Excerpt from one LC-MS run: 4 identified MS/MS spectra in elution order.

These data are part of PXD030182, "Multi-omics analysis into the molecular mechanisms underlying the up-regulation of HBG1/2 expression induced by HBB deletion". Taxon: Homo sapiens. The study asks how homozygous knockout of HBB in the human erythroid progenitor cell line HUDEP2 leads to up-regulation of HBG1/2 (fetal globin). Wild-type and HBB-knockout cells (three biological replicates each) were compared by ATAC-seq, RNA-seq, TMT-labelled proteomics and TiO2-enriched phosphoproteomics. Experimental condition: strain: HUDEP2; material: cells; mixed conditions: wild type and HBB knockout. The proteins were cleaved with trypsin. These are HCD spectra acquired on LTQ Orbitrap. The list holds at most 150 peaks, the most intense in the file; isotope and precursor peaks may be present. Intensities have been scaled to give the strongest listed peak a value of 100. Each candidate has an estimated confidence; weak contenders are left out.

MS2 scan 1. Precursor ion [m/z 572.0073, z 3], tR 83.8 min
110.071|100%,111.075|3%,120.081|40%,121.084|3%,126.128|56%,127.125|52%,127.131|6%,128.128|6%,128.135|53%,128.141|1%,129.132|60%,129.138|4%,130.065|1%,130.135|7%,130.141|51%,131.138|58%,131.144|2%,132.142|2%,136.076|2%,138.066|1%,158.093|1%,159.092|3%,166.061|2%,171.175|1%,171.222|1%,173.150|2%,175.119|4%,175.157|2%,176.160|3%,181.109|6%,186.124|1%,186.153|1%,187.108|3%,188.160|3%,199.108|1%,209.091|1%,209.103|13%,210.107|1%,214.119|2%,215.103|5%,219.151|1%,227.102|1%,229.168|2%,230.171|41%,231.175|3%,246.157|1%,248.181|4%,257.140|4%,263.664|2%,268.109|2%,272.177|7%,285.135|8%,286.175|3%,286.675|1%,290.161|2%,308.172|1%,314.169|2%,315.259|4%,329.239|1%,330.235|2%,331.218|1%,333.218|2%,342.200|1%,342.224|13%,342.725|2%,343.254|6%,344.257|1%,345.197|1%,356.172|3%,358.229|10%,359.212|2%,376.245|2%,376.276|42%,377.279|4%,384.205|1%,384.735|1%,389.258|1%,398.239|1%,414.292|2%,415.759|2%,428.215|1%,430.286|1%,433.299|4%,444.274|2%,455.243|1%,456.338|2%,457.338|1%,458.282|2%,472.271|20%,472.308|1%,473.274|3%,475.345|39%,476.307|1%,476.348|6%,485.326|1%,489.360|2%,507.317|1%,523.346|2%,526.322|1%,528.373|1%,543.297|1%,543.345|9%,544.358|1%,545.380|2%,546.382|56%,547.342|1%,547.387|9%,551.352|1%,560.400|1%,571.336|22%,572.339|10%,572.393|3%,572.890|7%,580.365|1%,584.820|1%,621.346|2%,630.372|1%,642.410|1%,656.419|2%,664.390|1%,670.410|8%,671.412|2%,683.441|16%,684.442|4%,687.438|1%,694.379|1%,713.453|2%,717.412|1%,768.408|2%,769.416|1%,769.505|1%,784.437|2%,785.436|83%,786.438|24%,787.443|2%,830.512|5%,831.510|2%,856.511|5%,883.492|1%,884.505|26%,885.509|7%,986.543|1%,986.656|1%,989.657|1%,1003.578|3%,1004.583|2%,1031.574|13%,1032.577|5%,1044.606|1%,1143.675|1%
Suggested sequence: (tmt)-QNVVDVFHAVK(tmt)
Assignment confidence: 0.99
Explained intensity: 86%
Bonds covered: 10 of 10
Fragment ions: 376.28 is y1 +K(tmt), 475.35 is y2 +V, 546.38 is y3 +A, 683.44 is y4 +H, 342.22 is y4^2, 830.51 is y5 +F, 415.76 is y5^2, 1044.61 is y7 +DV, 1143.68 is y8 +V, 358.23 is b1 +(tmt)-Q, 472.27 is b2 +N, 670.41 is b4 +VV, 785.44 is b5 +D, 884.51 is b6 +V, 1031.57 is b7 +F, 584.82 is b8^2 +H, 528.37 is y3-H2O, 455.24 is b2-NH3, 768.41 is b5-NH3, 330.24 is a1, 444.27 is a2, 543.35 is a3, 642.41 is a4, 856.51 is a6, 1003.58 is a7, 181.11 is internal HA-CO, 186.12 is internal NV-CO, 187.11 is internal VD-CO, 209.10 is internal HA, 214.12 is internal NV, 215.10 is internal VD, 257.14 is internal FH-CO, 285.14 is internal FH, 308.17 is internal HAV, 314.17 is internal VVD, 356.17 is internal FHA, 384.21 is internal VFH, 428.22 is internal NVVD, 110.07 is immonium H, 120.08 is immonium F, 230.17 is cleaved tag, 126.13 is reporter ion, 127.13 is reporter ion, 127.13 is reporter ion, 128.13 is reporter ion, 128.14 is reporter ion, 128.14 is reporter ion, 129.13 is reporter ion, 129.14 is reporter ion, 130.14 is reporter ion, 130.14 is reporter ion, 131.14 is reporter ion, 131.14 is reporter ion, 111.08 is immonium H iso1, 121.08 is immonium F iso1, 132.14 is reporter ion iso1, 210.11 is internal HA iso1, 231.18 is cleaved tag iso1, 342.73 is y4^2 iso1, 377.28 is y1 iso1, 473.27 is b2 iso1, 476.35 is y2 iso1, 547.39 is y3 iso1, 671.41 is b4 iso1, 684.44 is y4 iso1, 769.42 is b5-NH3 iso1, 786.44 is b5 iso1, 787.44 is b5 iso2, 831.51 is y5 iso1, 885.51 is b6 iso1, 1004.58 is a7 iso1, 1032.58 is b7 iso1

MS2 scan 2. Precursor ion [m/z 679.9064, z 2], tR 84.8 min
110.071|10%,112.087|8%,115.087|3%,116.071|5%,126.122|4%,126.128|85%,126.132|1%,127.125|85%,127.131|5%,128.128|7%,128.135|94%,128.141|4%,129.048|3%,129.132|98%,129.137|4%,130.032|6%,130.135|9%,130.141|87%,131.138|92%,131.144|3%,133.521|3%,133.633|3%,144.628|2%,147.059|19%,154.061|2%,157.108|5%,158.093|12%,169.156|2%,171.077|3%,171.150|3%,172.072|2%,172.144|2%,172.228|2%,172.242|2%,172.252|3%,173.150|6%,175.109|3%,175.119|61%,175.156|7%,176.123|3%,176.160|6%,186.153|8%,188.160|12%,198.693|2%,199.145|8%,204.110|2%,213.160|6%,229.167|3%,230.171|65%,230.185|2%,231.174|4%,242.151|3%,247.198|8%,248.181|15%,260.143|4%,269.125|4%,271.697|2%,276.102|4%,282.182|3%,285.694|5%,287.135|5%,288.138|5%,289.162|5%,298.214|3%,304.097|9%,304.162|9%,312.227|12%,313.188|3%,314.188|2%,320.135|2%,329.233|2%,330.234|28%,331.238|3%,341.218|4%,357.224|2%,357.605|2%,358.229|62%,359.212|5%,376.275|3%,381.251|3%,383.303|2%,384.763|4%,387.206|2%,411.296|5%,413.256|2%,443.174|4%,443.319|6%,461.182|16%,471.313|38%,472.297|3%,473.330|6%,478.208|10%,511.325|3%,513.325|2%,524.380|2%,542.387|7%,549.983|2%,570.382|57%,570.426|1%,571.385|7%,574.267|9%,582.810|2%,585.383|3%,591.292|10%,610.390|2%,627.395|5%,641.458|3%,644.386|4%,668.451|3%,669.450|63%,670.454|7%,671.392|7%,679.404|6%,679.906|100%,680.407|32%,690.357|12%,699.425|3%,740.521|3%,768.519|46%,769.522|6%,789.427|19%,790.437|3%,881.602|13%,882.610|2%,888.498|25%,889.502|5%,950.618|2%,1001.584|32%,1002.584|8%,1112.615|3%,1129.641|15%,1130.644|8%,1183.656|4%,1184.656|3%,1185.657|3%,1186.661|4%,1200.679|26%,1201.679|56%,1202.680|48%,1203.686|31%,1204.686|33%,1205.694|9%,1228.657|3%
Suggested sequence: [+229.1629]-QLVVVLC[+71.0371]ER
Assignment confidence: 0.90
Fragment ions: 175.12 is y1 +R, 304.16 is y2 +E, 478.21 is y3 +C[+71.0371], 591.29 is y4 +L, 690.36 is y5 +V, 789.43 is y6 +V, 888.50 is y7 +V, 1001.58 is y8 +L, 358.23 is b1 +[+229.1629]-Q, 471.31 is b2 +L, 570.38 is b3 +V, 669.45 is b4 +V, 768.52 is b5 +V, 881.60 is b6 +L, 157.11 is y1-H2O, 158.09 is y1-NH3, 287.14 is y2-NH3, 461.18 is y3-NH3, 574.27 is y4-NH3, 330.23 is a1, 443.32 is a2, 542.39 is a3, 641.46 is a4, 740.52 is a5, 671.39 is precursor-NH3^2, 679.91 is precursor^2, 171.15 is internal VV-CO, 199.15 is internal VV, 213.16 is internal LV, 260.14 is internal LC[+71.0371]-CO, 276.10 is internal C[+71.0371]E-CO, 288.14 is internal LC[+71.0371], 298.21 is internal VVV, 304.10 is internal C[+71.0371]E, 312.23 is internal LVV, 387.21 is internal VLC[+71.0371], 411.30 is internal LVVV, 112.09 is immonium R-NH3, 230.17 is cleaved tag, 126.12 is reporter ion, 126.13 is reporter ion, 126.13 is reporter ion, 127.13 is reporter ion, 127.13 is reporter ion, 128.13 is reporter ion, 128.14 is reporter ion, 128.14 is reporter ion, 129.13 is reporter ion, 129.14 is reporter ion, 130.14 is reporter ion, 130.14 is reporter ion, 131.14 is reporter ion, 131.14 is reporter ion, 176.12 is y1 iso1, 231.17 is cleaved tag iso1, 331.24 is a1 iso1, 571.39 is b3 iso1, 670.45 is b4 iso1, 680.41 is precursor^2 iso1, 769.52 is b5 iso1, 790.44 is y6 iso1, 882.61 is b6 iso1, 889.50 is y7 iso1, 1002.58 is y8 iso1

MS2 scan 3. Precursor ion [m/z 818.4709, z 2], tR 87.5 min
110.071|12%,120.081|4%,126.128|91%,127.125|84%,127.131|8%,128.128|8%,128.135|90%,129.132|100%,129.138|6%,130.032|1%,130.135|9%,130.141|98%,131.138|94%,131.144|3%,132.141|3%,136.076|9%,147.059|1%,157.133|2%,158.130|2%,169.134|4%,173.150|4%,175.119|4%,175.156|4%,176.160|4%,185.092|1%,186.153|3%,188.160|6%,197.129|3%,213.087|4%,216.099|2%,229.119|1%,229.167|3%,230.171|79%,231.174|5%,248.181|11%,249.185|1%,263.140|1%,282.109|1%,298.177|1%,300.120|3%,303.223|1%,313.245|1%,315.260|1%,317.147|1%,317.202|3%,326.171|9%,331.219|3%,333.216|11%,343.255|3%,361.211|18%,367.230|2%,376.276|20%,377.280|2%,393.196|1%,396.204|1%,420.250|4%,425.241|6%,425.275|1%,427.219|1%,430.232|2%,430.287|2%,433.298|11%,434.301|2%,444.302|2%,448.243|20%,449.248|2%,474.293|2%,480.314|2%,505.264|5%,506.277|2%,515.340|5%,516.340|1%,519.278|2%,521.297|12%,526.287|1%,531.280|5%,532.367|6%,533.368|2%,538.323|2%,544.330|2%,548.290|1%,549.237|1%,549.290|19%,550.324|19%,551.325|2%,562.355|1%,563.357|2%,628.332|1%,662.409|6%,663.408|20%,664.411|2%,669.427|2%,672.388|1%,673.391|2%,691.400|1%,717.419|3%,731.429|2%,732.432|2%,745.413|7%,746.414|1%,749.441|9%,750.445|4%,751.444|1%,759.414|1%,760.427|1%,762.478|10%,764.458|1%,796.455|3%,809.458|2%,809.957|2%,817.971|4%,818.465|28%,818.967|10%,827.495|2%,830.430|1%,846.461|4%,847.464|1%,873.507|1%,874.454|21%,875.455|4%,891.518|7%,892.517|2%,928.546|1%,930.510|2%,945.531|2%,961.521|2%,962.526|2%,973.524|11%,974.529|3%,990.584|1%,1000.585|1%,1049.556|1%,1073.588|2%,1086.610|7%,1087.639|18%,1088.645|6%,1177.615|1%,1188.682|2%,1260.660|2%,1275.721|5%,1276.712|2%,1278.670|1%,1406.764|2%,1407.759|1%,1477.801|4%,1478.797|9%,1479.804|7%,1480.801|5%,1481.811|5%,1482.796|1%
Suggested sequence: [+229.1629]-MSTPVEVLC[+71.0371]K[+229.1629]
Assignment confidence: 0.90
Fragment ions: 376.28 is y1 +K[+229.1629], 550.32 is y2 +C[+71.0371], 663.41 is y3 +L, 762.48 is y4 +V, 891.52 is y5 +E, 990.58 is y6 +V, 1087.64 is y7 +P, 1188.68 is y8 +T, 1275.72 is y9 +S, 361.21 is b1 +[+229.1629]-M, 448.24 is b2 +S, 549.29 is b3 +T, 745.41 is b5 +PV, 874.45 is b6 +E, 973.52 is b7 +V, 1086.61 is b8 +L, 1260.66 is b9 +C[+71.0371], 873.51 is y5-H2O, 430.23 is b2-H2O, 531.28 is b3-H2O, 628.33 is b4-H2O, 333.22 is a1, 420.25 is a2, 521.30 is a3, 717.42 is a5, 846.46 is a6, 945.53 is a7, 809.46 is precursor-H2O^2, 818.47 is precursor^2, 169.13 is internal PV-CO, 197.13 is internal PV, 229.12 is internal VE, 298.18 is internal TPV, 326.17 is internal PVE, 425.24 is internal PVEV, 427.22 is internal TPVE, 538.32 is internal PVEVL, 230.17 is cleaved tag, 126.13 is reporter ion, 127.13 is reporter ion, 127.13 is reporter ion, 128.13 is reporter ion, 128.14 is reporter ion, 129.13 is reporter ion, 129.14 is reporter ion, 130.14 is reporter ion, 130.14 is reporter ion, 131.14 is reporter ion, 131.14 is reporter ion, 132.14 is reporter ion iso1, 231.17 is cleaved tag iso1, 377.28 is y1 iso1, 449.25 is b2 iso1, 551.33 is y2 iso1, 664.41 is y3 iso1, 746.41 is b5 iso1, 809.96 is precursor-H2O^2 iso1, 818.97 is precursor^2 iso1, 847.46 is a6 iso1, 875.46 is b6 iso1, 892.52 is y5 iso1, 974.53 is b7 iso1, 1088.65 is y7 iso1

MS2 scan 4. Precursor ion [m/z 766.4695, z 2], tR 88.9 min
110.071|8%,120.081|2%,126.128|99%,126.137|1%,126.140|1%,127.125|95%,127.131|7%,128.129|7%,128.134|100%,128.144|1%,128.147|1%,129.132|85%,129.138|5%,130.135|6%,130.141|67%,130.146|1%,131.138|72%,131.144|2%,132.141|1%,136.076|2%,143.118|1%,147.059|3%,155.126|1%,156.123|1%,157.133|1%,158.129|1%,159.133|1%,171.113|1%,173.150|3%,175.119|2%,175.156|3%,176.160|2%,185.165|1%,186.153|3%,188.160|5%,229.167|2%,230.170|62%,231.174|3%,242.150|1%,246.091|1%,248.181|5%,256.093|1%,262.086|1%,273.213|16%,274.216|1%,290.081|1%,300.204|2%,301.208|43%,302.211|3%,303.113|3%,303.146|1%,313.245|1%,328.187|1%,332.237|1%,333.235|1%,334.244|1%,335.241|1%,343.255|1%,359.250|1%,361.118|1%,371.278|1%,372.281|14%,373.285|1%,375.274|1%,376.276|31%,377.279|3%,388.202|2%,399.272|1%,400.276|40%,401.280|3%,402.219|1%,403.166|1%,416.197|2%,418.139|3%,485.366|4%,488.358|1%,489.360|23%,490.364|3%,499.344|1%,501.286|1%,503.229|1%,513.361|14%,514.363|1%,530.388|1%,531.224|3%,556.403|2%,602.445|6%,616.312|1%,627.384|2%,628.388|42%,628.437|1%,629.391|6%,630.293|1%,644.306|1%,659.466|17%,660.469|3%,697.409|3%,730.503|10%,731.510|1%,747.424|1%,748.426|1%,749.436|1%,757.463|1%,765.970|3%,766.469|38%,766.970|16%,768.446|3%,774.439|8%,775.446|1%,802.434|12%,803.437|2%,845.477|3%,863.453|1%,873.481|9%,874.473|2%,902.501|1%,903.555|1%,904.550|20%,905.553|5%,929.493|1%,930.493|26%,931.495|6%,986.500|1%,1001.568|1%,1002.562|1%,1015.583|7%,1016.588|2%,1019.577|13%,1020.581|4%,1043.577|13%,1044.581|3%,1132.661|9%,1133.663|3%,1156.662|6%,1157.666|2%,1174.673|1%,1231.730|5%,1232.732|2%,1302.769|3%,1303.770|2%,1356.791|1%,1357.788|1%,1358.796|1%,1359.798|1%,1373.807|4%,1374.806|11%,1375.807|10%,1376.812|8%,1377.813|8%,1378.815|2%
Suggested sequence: [+229.1629]-AVIDC[+71.0371]AGILK[+229.1629]
Assignment confidence: 0.90
Fragment ions: 376.28 is y1 +K[+229.1629], 489.36 is y2 +L, 602.45 is y3 +I, 659.47 is y4 +G, 730.50 is y5 +A, 904.55 is y6 +C[+71.0371], 1019.58 is y7 +D, 1132.66 is y8 +I, 1231.73 is y9 +V, 301.21 is b1 +[+229.1629]-A, 400.28 is b2 +V, 513.36 is b3 +I, 628.39 is b4 +D, 802.43 is b5 +C[+71.0371], 930.49 is b7 +AG, 1043.58 is b8 +I, 1156.66 is b9 +L, 359.25 is y1-NH3, 1001.57 is y7-H2O, 501.29 is y7-H2O^2, 273.21 is a1, 372.28 is a2, 485.37 is a3, 774.44 is a5, 902.50 is a7, 1015.58 is a8, 757.46 is precursor-H2O^2, 766.47 is precursor^2, 143.12 is internal GI-CO, 171.11 is internal GI, 242.15 is internal AGI, 246.09 is internal C[+71.0371]A, 262.09 is internal DC[+71.0371]-CO, 290.08 is internal DC[+71.0371], 303.11 is internal C[+71.0371]AG, 328.19 is internal VID, 361.12 is internal DC[+71.0371]A, 403.17 is internal IDC[+71.0371], 416.20 is internal C[+71.0371]AGI, 418.14 is internal DC[+71.0371]AG, 230.17 is cleaved tag, 126.13 is reporter ion, 127.13 is reporter ion, 127.13 is reporter ion, 128.13 is reporter ion, 128.13 is reporter ion, 129.13 is reporter ion, 129.14 is reporter ion, 130.14 is reporter ion, 130.14 is reporter ion, 130.15 is reporter ion, 131.14 is reporter ion, 131.14 is reporter ion, 132.14 is reporter ion iso1, 231.17 is cleaved tag iso1, 274.22 is a1 iso1, 302.21 is b1 iso1, 373.29 is a2 iso1, 377.28 is y1 iso1, 401.28 is b2 iso1, 490.36 is y2 iso1, 514.36 is b3 iso1, 629.39 is b4 iso1, 660.47 is y4 iso1, 731.51 is y5 iso1, 766.97 is precursor^2 iso1, 775.45 is a5 iso1, 803.44 is b5 iso1, 905.55 is y6 iso1, 931.50 is b7 iso1, 1016.59 is a8 iso1, 1020.58 is y7 iso1, 1044.58 is b8 iso1, 1133.66 is y8 iso1, 1157.67 is b9 iso1, 1232.73 is y9 iso1